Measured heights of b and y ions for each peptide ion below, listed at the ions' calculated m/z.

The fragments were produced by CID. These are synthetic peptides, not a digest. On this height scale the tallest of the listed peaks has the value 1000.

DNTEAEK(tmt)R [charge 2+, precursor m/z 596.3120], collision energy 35
538.799 ... 1000 y7(2+); 366.732 ... 130 y4(2+); 532.377 ... 80 y2; 230.077 ... 40 b2; 1017.505 ... 40 b7
481.777 ... 30 y6(2+); 531.205 ... 30 b5; 732.457 ... 20 y4; 431.253 ... 10 y5(2+); 661.419 ... 10 y3
962.547 ... 10 y6

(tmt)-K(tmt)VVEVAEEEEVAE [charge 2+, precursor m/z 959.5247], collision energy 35
850.480 ... 1000 b11(2+); 800.945 ... 550 b10(2+); 885.998 ... 550 b12(2+); 671.903 ... 180 b8(2+); 736.424 ... 130 b9(2+)
607.381 ... 90 b7(2+); 785.565 ... 50 b3; 1013.676 ... 50 b5; 914.608 ... 30 b4; 1084.713 ... 30 b6
1213.756 ... 30 b7; 542.860 ... 20 b6(2+); 686.497 ... 20 b2; 1342.798 ... 20 b8; 587.428 ... 10 b1
1471.841 ... 10 b9

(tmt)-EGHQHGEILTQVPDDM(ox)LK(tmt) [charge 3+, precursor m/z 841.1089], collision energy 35
779.912 ... 1000 b12(2+); 963.502 ... 640 y6; 730.378 ... 470 b11(2+); 615.825 ... 130 b9(2+); 559.283 ... 120 b8(2+)
823.947 ... 90 y12(2+); 482.255 ... 80 y6(2+); 1062.570 ... 70 y7; 666.349 ... 60 b10(2+); 751.422 ... 50 y4
818.411 ... 50 b5; 376.276 ... 40 y1; 502.741 ... 40 b7(2+); 636.395 ... 40 y3; 1291.677 ... 40 y9
531.789 ... 30 y7(2+); 943.466 ... 30 b15(2+); 1073.526 ... 30 b17(2+); 489.360 ... 20 y2; 553.293 ... 20 b3
681.352 ... 20 b4; 759.426 ... 20 y11(2+); 866.449 ... 20 y5; 1004.475 ... 20 b7; 1016.983 ... 20 b16(2+)
1117.559 ... 20 b8; 1190.629 ... 20 y8; 1230.643 ... 20 b9; 1558.818 ... 20 b12; 409.709 ... 10 b5(2+)
646.342 ... 10 y9(2+); 885.952 ... 10 b14(2+); 1082.057 ... 10 y17(2+); 1404.761 ... 10 y10

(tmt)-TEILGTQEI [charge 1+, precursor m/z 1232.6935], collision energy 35
1101.599 ... 1000 b8; 686.429 ... 610 b4; 972.556 ... 540 b7; 573.345 ... 410 b3; 844.498 ... 360 b6
460.260 ... 340 b2; 743.450 ... 270 b5; 660.356 ... 20 y6; 773.440 ... 10 y7; 902.483 ... 10 y8

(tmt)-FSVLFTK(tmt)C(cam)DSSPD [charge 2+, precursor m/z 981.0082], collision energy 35
778.931 ... 1000 b9(2+); 914.489 ... 980 b12(2+); 865.963 ... 640 b11(2+); 924.539 ... 560 b6; 822.447 ... 410 b10(2+)
823.492 ... 200 b5; 676.423 ... 140 b4; 1138.525 ... 130 y8; 1285.593 ... 130 y9; 563.339 ... 120 b3
792.892 ... 120 y12(2+); 721.418 ... 90 b8(2+); 749.376 ... 90 y11(2+); 680.219 ... 80 y6; 641.402 ... 70 b7(2+)
1398.677 ... 70 y10; 377.239 ... 60 b1; 464.271 ... 60 b2; 1584.778 ... 50 y12; 1037.477 ... 40 y7
1281.797 ... 40 b7; 643.300 ... 30 y9(2+); 1643.887 ... 30 b10; 1730.919 ... 30 b11; 318.130 ... 20 y3
519.242 ... 20 y7(2+); 569.766 ... 20 y8(2+); 1441.828 ... 20 b8; 520.189 ... 10 y5; 1497.746 ... 10 y11

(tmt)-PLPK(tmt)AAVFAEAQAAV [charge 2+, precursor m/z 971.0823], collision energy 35
877.024 ... 1000 b13(2+); 841.506 ... 760 b12(2+); 912.543 ... 760 b14(2+); 741.958 ... 290 b10(2+); 777.476 ... 220 b11(2+)
677.437 ... 120 b9(2+); 641.918 ... 80 b8(2+); 568.384 ... 60 b7(2+); 1135.760 ... 50 b7; 806.404 ... 40 y8
1501.858 ... 40 y13; 1553.946 ... 40 b11; 440.307 ... 30 b2; 1282.829 ... 30 b8; 1353.866 ... 30 b9
1482.908 ... 30 b10; 459.256 ... 20 y5; 894.618 ... 20 b4; 1036.692 ... 20 b6; 659.336 ... 10 y7
905.473 ... 10 y9

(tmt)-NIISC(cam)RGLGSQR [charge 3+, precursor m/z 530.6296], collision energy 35
708.385 ... 1000 b11(2+); 617.337 ... 723 y6; 457.297 ... 631 b2; 487.276 ... 569 b6(2+); 447.231 ... 446 y4
644.356 ... 415 b10(2+); 623.838 ... 400 y11(2+); 570.381 ... 385 b3; 600.840 ... 292 b9(2+); 510.754 ... 246 y9(2+)
344.213 ... 231 b1; 657.413 ... 215 b4; 567.296 ... 200 y10(2+); 175.119 ... 169 y1; 515.787 ... 169 b7(2+)
572.329 ... 154 b8(2+); 560.315 ... 138 y5; 387.222 ... 108 y7(2+); 467.238 ... 77 y8(2+); 817.444 ... 77 b5
390.210 ... 62 y3; 303.178 ... 31 y2

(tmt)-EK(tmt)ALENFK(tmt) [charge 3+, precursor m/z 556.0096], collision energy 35
450.800 ... 1000 b4(2+); 515.321 ... 810 b5(2+); 394.258 ... 750 b3(2+); 637.387 ... 730 y3; 766.430 ... 490 y4
523.344 ... 430 y2; 572.342 ... 420 b6(2+); 376.276 ... 370 y1; 645.877 ... 370 b7(2+); 654.408 ... 340 y7(2+)
359.213 ... 310 b1; 358.739 ... 220 b2(2+); 879.514 ... 160 y5; 950.551 ... 120 y6; 1029.635 ... 70 b5
900.592 ... 60 b4; 787.508 ... 50 b3; 716.471 ... 40 b2; 1143.677 ... 40 b6; 188.642 ... 30 y1(2+)
1290.746 ... 20 b7; 262.176 ... 10 y2(2+)

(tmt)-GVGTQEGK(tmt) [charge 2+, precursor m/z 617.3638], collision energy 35
433.297 ... 1000 y2; 848.468 ... 841 y6; 801.430 ... 773 b6; 562.340 ... 398 y3; 386.260 ... 375 b2
672.388 ... 341 b5; 947.536 ... 330 y7; 287.192 ... 318 b1; 544.329 ... 307 b4; 690.398 ... 307 y4
791.446 ... 250 y5; 443.282 ... 216 b3; 376.276 ... 182 y1; 858.452 ... 114 b7; 474.272 ... 34 y7(2+)
424.737 ... 23 y6(2+); 396.227 ... 11 y5(2+)

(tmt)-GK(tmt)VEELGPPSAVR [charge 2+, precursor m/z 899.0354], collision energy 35
1001.603 ... 1000 b5; 796.468 ... 947 y8; 872.561 ... 702 b4; 1171.709 ... 631 b7; 683.383 ... 597 y7
925.510 ... 509 y9; 1114.687 ... 456 b6; 626.362 ... 386 y6; 811.980 ... 386 b12(2+); 644.450 ... 316 b2
743.518 ... 298 b3; 762.445 ... 298 b11(2+); 1153.621 ... 298 y11; 1622.952 ... 281 b12; 1054.553 ... 263 y10
586.358 ... 193 b7(2+); 634.884 ... 193 b8(2+); 755.943 ... 193 y12(2+); 726.927 ... 175 b10(2+); 557.847 ... 123 b6(2+)
1523.883 ... 105 b11; 577.314 ... 35 y11(2+); 1268.761 ... 35 b8; 1452.846 ... 35 b10; 1510.879 ... 35 y12

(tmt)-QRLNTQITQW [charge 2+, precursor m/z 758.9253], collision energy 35
656.880 ... 1000 b9(2+); 1083.647 ... 200 b7; 592.851 ... 170 b8(2+); 542.327 ... 160 b7(2+); 485.785 ... 140 b6(2+)
1184.695 ... 140 b8; 741.457 ... 130 b4; 970.563 ... 100 b6; 434.203 ... 30 y3; 514.330 ... 30 b2
1312.753 ... 30 b9; 333.156 ... 20 y2; 358.229 ... 20 b1; 421.756 ... 20 b5(2+); 627.414 ... 20 b3
842.505 ... 20 b5; 1159.622 ... 20 y9; 675.346 ... 10 y5

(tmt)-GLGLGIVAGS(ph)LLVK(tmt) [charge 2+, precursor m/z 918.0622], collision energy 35
839.555 ... 1000 b7; 376.276 ... 780 y1; 740.487 ... 630 b6; 701.512 ... 480 y4; 570.381 ... 320 b4
627.403 ... 310 b5; 475.344 ... 300 y2; 1459.849 ... 300 b13; 588.428 ... 250 y3; 996.569 ... 210 y7
457.297 ... 190 b3; 967.614 ... 190 b9; 1095.638 ... 180 y8; 1360.780 ... 170 b12; 774.970 ... 160 y13(2+)
1265.743 ... 120 y10; 400.276 ... 100 b2; 689.917 ... 100 y11(2+); 633.375 ... 70 y10(2+); 718.428 ... 70 y12(2+)
1208.722 ... 60 y9; 1247.696 ... 60 b11; 1435.849 ... 60 y12; 604.865 ... 50 y9(2+); 1134.612 ... 50 b10
1378.827 ... 50 y11; 287.192 ... 40 b1; 910.592 ... 40 b8; 925.532 ... 40 y6; 498.788 ... 30 y7(2+)
548.322 ... 20 y8(2+); 1548.933 ... 10 y13